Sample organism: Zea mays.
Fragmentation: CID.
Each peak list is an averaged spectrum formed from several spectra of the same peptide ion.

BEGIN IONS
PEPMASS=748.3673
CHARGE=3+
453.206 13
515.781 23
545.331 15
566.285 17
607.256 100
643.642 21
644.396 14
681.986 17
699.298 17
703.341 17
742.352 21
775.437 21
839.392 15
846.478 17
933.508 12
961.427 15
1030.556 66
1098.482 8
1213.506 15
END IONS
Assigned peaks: 545.331 y5; 644.396 y6; 775.437 y7; 846.478 y8; 933.508 y9; 1030.556 y10; 515.781 y10++; 839.392 y15++; 453.206 b4; 566.285 b5; 703.341 b6; 961.427 b8; 1098.482 b9; 1213.506 b10; 607.256 b10++; 699.298 b12++; 742.352 parent-H2O+++
Top candidate: SLDHIHEEHDPSAMVSLGLR
Certainty: 99%
PTMs: none
Elemental formula: C95H151N29O32S
Bonds covered: 11 of 19